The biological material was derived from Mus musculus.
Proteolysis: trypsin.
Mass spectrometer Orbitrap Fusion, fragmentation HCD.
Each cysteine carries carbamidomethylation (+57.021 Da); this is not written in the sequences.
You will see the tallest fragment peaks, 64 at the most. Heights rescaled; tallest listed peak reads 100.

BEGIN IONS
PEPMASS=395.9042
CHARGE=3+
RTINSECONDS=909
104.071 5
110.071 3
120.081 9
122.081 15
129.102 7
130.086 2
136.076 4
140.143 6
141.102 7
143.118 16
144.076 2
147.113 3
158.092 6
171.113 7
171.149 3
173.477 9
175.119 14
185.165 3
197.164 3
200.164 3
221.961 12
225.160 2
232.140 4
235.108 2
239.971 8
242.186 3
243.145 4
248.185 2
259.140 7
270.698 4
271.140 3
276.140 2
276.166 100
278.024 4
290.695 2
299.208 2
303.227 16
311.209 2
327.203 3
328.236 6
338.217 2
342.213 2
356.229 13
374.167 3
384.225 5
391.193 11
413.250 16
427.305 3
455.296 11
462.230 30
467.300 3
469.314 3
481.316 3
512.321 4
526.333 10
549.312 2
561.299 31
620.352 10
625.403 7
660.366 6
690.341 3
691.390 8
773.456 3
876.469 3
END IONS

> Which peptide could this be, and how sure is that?
GIK[GG]LVVADTR (confidence 99%)

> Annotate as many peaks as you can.
276.17,y2+
561.30,y5+
462.23,y4+
413.25,b3+
143.12,a2+
175.12,y1+
356.23,internal IK[GG]
391.19,y3+
455.30,internal K[GG]LV
526.33,b4+
171.11,b2+
625.40,b5+
259.14,y2-NH3+
158.09,y1-NH3+
328.24,internal IK[GG]-CO
660.37,y6+
773.46,y7+
469.31,internal IK[GG]L
374.17,y3-NH3+

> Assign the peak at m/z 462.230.
The peak at m/z 462.230 is y4+: the last 4 residues (ADTR), charge 1+.

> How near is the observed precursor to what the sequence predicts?
The calculated m/z is 395.9032, so the error is +2.6 ppm.

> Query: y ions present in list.
y1, y2, y3, y4, y5, y6 and y7.